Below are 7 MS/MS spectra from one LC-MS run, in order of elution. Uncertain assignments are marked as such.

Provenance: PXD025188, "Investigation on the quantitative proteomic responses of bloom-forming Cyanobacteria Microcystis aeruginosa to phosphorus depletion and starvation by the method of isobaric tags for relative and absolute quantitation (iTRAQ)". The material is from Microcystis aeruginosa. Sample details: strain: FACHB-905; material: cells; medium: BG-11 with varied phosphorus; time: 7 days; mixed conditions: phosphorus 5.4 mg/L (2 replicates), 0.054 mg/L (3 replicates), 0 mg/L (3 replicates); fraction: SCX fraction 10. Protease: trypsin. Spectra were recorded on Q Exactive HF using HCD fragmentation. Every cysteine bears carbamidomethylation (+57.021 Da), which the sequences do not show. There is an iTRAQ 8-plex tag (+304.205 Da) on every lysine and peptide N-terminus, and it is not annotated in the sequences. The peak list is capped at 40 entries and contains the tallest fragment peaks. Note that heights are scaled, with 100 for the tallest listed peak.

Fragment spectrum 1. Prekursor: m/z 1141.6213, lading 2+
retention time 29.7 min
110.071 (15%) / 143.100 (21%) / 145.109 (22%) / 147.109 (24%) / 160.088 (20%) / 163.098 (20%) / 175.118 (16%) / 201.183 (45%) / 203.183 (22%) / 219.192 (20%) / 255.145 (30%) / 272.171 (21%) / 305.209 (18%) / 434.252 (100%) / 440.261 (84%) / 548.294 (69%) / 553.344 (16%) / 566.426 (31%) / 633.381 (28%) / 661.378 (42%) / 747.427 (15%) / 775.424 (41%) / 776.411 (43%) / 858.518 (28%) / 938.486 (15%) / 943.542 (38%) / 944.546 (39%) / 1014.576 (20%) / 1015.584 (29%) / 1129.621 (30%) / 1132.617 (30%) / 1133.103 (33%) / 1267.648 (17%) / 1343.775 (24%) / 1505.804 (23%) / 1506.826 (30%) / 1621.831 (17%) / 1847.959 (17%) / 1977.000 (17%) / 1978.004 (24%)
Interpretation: ENLNYTLN[+0.9840]APVGHLPAPR isolated at M+1
Assignment confidence: very likely
Next best: ENLNYTLNAPVGHLPAPR isolated at M+2 - long shot
The 1 Da shift has two readings: isotope or deamidation.
Elemental formula: C95[13C]7H161N28[15N]O30
Protein: Periplasmic protein (MAE_40910, B0JR44)
Neutral mass: 2281.228 Da (M+1 peak)
Fragment assignments for the first candidate:
110.071 (15%) imm. H / 143.100 (21%) ? / 145.109 (22%) ? / 147.109 (24%) ? / 160.088 (20%) ? / 163.098 (20%) ? / 175.118 (16%) y1 / 201.183 (45%) ? / 203.183 (22%) ? / 219.192 (20%) ? / 255.145 (30%) y2-NH3 / 272.171 (21%) y2 / 305.209 (18%) cleaved tag / 434.252 (100%) b1 / 440.261 (84%) y4 / 548.294 (69%) b2 / 553.344 (16%) y5 / 566.426 (31%) ? / 633.381 (28%) a3 / 661.378 (42%) b3 / 747.427 (15%) y7 / 775.424 (41%) b4 / 776.411 (43%) ? / 858.518 (28%) ? / 938.486 (15%) b5 / 943.542 (38%) y9 / 944.546 (39%) y9 iso1 / 1014.576 (20%) y10 / 1015.584 (29%) y10 iso1 / 1129.621 (30%) y11 / 1132.617 (30%) precursor-NH3^2 / 1133.103 (33%) ? / 1267.648 (17%) b8 / 1343.775 (24%) ? / 1505.804 (23%) ? / 1506.826 (30%) y14 / 1621.831 (17%) ? / 1847.959 (17%) y17 / 1977.000 (17%) ? / 1978.004 (24%) ?

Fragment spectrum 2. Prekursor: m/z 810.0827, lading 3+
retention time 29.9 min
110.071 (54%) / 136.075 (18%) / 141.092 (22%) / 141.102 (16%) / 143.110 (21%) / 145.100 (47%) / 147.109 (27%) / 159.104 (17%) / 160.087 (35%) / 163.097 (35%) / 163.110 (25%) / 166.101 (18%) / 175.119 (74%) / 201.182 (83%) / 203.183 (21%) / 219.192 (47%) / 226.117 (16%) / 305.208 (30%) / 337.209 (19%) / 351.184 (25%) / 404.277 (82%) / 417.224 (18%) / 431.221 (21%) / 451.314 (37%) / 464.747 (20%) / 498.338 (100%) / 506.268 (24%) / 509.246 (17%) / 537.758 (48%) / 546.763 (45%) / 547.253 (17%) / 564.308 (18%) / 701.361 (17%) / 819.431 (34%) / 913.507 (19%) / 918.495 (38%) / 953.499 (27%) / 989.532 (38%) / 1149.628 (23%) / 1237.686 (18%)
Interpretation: VCHLN[+0.9840]TCPAGVATQDPLLR isolated at M+1
Assignment confidence: long shot
Next best: VCHLNTCPAGVATQDPLLR isolated at M+2 - long shot
The 1 Da shift has two readings: isotope or deamidation.
Neutral mass: 2427.226 Da (M+1 peak)
Fragment assignments for the first candidate:
110.071 (54%) imm. H / 136.075 (18%) ? / 141.092 (22%) ? / 141.102 (16%) ? / 143.110 (21%) ? / 145.100 (47%) ? / 147.109 (27%) ? / 159.104 (17%) ? / 160.087 (35%) ? / 163.097 (35%) ? / 163.110 (25%) ? / 166.101 (18%) ? / 175.119 (74%) y1 / 201.182 (83%) ? / 203.183 (21%) ? / 219.192 (47%) ? / 226.117 (16%) internal PAG / 305.208 (30%) cleaved tag / 337.209 (19%) ? / 351.184 (25%) b3^2 / 404.277 (82%) b1 / 417.224 (18%) ? / 431.221 (21%) ? / 451.314 (37%) ? / 464.747 (20%) ? / 498.338 (100%) y4 / 506.268 (24%) ? / 509.246 (17%) ? / 537.758 (48%) ? / 546.763 (45%) ? / 547.253 (17%) ? / 564.308 (18%) b2 / 701.361 (17%) b3 / 819.431 (34%) ? / 913.507 (19%) y8 / 918.495 (38%) ? / 953.499 (27%) ? / 989.532 (38%) ? / 1149.628 (23%) ? / 1237.686 (18%) y12

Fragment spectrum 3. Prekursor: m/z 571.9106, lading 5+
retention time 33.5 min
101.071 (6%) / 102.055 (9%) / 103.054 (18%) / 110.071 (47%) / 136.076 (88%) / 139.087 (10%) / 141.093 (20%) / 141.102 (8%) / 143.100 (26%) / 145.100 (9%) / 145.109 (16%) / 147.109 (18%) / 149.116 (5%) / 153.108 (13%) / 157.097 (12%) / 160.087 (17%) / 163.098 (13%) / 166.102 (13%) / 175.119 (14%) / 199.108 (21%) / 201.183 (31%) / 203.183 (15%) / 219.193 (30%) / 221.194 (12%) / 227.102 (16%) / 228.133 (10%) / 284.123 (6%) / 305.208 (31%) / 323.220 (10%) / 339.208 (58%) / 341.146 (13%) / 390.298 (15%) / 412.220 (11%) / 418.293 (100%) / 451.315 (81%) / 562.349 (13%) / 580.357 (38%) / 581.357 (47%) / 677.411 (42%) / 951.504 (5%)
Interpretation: IYPSGEVQYLHPADGVFPEK isolated at M+1
Assignment confidence: very likely
Next best: -
Elemental formula: C119[13C]14H200N30[15N]2O37
Protein: Photosystem I reaction center subunit II (psaD, B0JH00)
Neutral mass: 2854.517 Da (M+1 peak)
Fragment assignments:
101.071 (6%) imm. Q / 102.055 (9%) imm. E / 103.054 (18%) ? / 110.071 (47%) imm. H / 136.076 (88%) imm. Y / 139.087 (10%) ? / 141.093 (20%) ? / 141.102 (8%) ? / 143.100 (26%) ? / 145.100 (9%) ? / 145.109 (16%) ? / 147.109 (18%) ? / 149.116 (5%) ? / 153.108 (13%) ? / 157.097 (12%) internal GV / 160.087 (17%) ? / 163.098 (13%) ? / 166.102 (13%) ? / 175.119 (14%) ? / 199.108 (21%) internal PE-CO / 201.183 (31%) ? / 203.183 (15%) ? / 219.193 (30%) ? / 221.194 (12%) ? / 227.102 (16%) internal PE / 228.133 (10%) internal VQ / 284.123 (6%) internal PAD / 305.208 (31%) cleaved tag / 323.220 (10%) ? / 339.208 (58%) y3^2 / 341.146 (13%) internal PADG / 390.298 (15%) a1 / 412.220 (11%) ? / 418.293 (100%) b1 / 451.315 (81%) y1 / 562.349 (13%) y2-H2O / 580.357 (38%) y2 / 581.357 (47%) b2 / 677.411 (42%) y3 / 951.504 (5%) b6

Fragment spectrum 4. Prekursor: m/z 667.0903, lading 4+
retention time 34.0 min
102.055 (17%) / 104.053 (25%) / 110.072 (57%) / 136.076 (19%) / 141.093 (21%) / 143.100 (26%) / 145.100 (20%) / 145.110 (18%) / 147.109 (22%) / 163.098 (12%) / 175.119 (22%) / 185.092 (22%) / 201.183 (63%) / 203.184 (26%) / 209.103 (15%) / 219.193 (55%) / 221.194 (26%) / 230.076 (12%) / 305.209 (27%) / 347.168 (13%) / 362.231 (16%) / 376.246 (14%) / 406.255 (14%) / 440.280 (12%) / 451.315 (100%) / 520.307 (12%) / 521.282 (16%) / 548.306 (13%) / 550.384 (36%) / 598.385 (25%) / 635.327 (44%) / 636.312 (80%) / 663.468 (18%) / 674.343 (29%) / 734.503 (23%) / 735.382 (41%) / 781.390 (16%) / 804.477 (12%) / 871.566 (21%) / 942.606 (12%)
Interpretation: ATLVDGSFHDVDSSEMAFK isolated at M+1
Assignment confidence: very likely
Next best: -
Elemental formula: C103[13C]14H182N28[15N]2O38S
Protein: Elongation factor G (fus, B0JSE1)
Neutral mass: 2664.332 Da (M+1 peak)
Fragment assignments:
102.055 (17%) imm. E / 104.053 (25%) imm. M / 110.072 (57%) imm. H / 136.076 (19%) ? / 141.093 (21%) ? / 143.100 (26%) ? / 145.100 (20%) ? / 145.110 (18%) ? / 147.109 (22%) ? / 163.098 (12%) ? / 175.119 (22%) ? / 185.092 (22%) ? / 201.183 (63%) ? / 203.184 (26%) ? / 209.103 (15%) ? / 219.193 (55%) ? / 221.194 (26%) ? / 230.076 (12%) ? / 305.209 (27%) cleaved tag / 347.168 (13%) ? / 362.231 (16%) ? / 376.246 (14%) b1 / 406.255 (14%) ? / 440.280 (12%) ? / 451.315 (100%) y1 / 520.307 (12%) ? / 521.282 (16%) ? / 548.306 (13%) ? / 550.384 (36%) ? / 598.385 (25%) y2 / 635.327 (44%) ? / 636.312 (80%) ? / 663.468 (18%) ? / 674.343 (29%) b10^2 / 734.503 (23%) ? / 735.382 (41%) ? / 781.390 (16%) b12^2 / 804.477 (12%) b5 / 871.566 (21%) ? / 942.606 (12%) ?

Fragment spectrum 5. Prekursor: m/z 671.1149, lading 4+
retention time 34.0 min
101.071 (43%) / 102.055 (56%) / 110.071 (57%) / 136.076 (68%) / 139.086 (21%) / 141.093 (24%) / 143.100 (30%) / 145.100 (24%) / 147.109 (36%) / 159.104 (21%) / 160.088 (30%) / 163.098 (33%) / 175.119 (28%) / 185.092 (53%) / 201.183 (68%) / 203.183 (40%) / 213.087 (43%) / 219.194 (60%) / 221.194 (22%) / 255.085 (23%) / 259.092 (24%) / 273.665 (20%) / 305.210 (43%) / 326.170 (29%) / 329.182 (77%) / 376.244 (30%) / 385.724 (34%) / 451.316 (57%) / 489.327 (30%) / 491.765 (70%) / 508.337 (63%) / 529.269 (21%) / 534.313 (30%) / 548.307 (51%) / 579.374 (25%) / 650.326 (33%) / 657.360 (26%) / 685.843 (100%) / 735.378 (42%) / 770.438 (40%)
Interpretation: DLTGGGDHLEAVVISGEFAGK isolated at M+1
Assignment confidence: very likely
Next best: -
Elemental formula: C104[13C]14H190N30[15N]2O38
Protein: BolA-like protein (MAE_46690, B0JUP3)
Neutral mass: 2680.430 Da (M+1 peak)
Fragment assignments:
101.071 (43%) ? / 102.055 (56%) imm. E / 110.071 (57%) imm. H / 136.076 (68%) ? / 139.086 (21%) ? / 141.093 (24%) ? / 143.100 (30%) ? / 145.100 (24%) ? / 147.109 (36%) ? / 159.104 (21%) ? / 160.088 (30%) ? / 163.098 (33%) ? / 175.119 (28%) ? / 185.092 (53%) ? / 201.183 (68%) ? / 203.183 (40%) ? / 213.087 (43%) ? / 219.194 (60%) ? / 221.194 (22%) ? / 255.085 (23%) ? / 259.092 (24%) ? / 273.665 (20%) ? / 305.210 (43%) cleaved tag / 326.170 (29%) ? / 329.182 (77%) internal LTGG / 376.244 (30%) ? / 385.724 (34%) ? / 451.316 (57%) y1 / 489.327 (30%) ? / 491.765 (70%) ? / 508.337 (63%) y2 / 529.269 (21%) ? / 534.313 (30%) ? / 548.307 (51%) ? / 579.374 (25%) y3 / 650.326 (33%) b10^2 / 657.360 (26%) ? / 685.843 (100%) b11^2 / 735.378 (42%) b12^2 / 770.438 (40%) ?

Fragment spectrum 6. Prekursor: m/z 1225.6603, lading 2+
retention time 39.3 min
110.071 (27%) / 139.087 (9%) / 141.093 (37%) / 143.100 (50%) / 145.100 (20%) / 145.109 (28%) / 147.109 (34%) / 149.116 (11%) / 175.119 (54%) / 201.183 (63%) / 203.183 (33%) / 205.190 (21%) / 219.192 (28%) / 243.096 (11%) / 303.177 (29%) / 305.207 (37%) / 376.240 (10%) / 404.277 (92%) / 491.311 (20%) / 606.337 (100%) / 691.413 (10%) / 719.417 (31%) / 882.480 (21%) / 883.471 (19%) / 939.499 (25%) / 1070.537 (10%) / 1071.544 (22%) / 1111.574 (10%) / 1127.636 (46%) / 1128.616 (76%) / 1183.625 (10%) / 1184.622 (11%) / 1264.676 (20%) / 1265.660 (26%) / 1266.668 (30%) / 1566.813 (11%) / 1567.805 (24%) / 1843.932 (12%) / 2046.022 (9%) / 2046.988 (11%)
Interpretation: VSDLYGMIHPNSLNNLTVR isolated at M+3
Assignment confidence: likely
Next best: VSDLYGMIHPN[+0.9840]SLNNLTVR isolated at M+2 - long shot; VSDLYGMIHPNSLNN[+0.9840]LTVR isolated at M+2 - long shot; VSDLYGMIHPNSLN[+0.9840]NLTVR isolated at M+2 - long shot
The 1 Da shift has two readings: isotope or deamidation.
Protein: Peroxiredoxin (MAE_36510, B0JNP3)
Neutral mass: 2449.306 Da (M+3 peak)
Fragment assignments for the first candidate:
110.071 (27%) imm. H / 139.087 (9%) ? / 141.093 (37%) ? / 143.100 (50%) ? / 145.100 (20%) ? / 145.109 (28%) ? / 147.109 (34%) ? / 149.116 (11%) ? / 175.119 (54%) y1 / 201.183 (63%) ? / 203.183 (33%) ? / 205.190 (21%) ? / 219.192 (28%) ? / 243.096 (11%) ? / 303.177 (29%) ? / 305.207 (37%) ? / 376.240 (10%) ? / 404.277 (92%) b1 / 491.311 (20%) b2 / 606.337 (100%) b3 / 691.413 (10%) ? / 719.417 (31%) b4 / 882.480 (21%) b5 / 883.471 (19%) ? / 939.499 (25%) b6 / 1070.537 (10%) b7 / 1071.544 (22%) b7 iso1 / 1111.574 (10%) ? / 1127.636 (46%) ? / 1128.616 (76%) ? / 1183.625 (10%) b8 / 1184.622 (11%) b8 iso1 / 1264.676 (20%) y11 / 1265.660 (26%) ? / 1266.668 (30%) ? / 1566.813 (11%) ? / 1567.805 (24%) ? / 1843.932 (12%) ? / 2046.022 (9%) ? / 2046.988 (11%) ?

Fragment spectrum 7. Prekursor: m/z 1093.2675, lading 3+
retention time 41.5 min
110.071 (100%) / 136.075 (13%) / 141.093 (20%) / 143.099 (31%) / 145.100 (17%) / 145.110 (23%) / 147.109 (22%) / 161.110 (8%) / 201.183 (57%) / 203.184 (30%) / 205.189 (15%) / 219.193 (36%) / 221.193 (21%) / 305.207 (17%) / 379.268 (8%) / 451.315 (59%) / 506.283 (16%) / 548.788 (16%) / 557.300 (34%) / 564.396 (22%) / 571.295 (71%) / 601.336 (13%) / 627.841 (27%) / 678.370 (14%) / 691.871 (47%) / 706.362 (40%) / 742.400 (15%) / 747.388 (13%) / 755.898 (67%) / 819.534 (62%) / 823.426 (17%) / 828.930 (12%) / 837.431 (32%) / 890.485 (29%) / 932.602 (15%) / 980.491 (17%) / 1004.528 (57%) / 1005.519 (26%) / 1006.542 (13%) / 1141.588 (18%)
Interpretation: SNAEIANHLQQYLGDASVELPSALK isolated at M+1
Assignment confidence: near certain
Next best: -
Elemental formula: C130[13C]14H234N38[15N]2O46
Protein: L-glutamate gamma-semialdehyde dehydrogenase (putA, B0JY14)
Neutral mass: 3276.781 Da (M+1 peak)
Fragment assignments:
110.071 (100%) imm. H / 136.075 (13%) imm. Y / 141.093 (20%) ? / 143.099 (31%) ? / 145.100 (17%) ? / 145.110 (23%) ? / 147.109 (22%) ? / 161.110 (8%) ? / 201.183 (57%) ? / 203.184 (30%) ? / 205.189 (15%) ? / 219.193 (36%) ? / 221.193 (21%) ? / 305.207 (17%) ? / 379.268 (8%) ? / 451.315 (59%) y1 / 506.283 (16%) b2 / 548.788 (16%) ? / 557.300 (34%) ? / 564.396 (22%) y2 / 571.295 (71%) b8^2 / 601.336 (13%) ? / 627.841 (27%) b9^2 / 678.370 (14%) a4 / 691.871 (47%) b10^2 / 706.362 (40%) b4 / 742.400 (15%) ? / 747.388 (13%) b11-NH3^2 / 755.898 (67%) b11^2 / 819.534 (62%) y5 / 823.426 (17%) ? / 828.930 (12%) b12-NH3^2 / 837.431 (32%) b12^2 / 890.485 (29%) b6 / 932.602 (15%) y6 / 980.491 (17%) ? / 1004.528 (57%) b7 / 1005.519 (26%) ? / 1006.542 (13%) ? / 1141.588 (18%) b8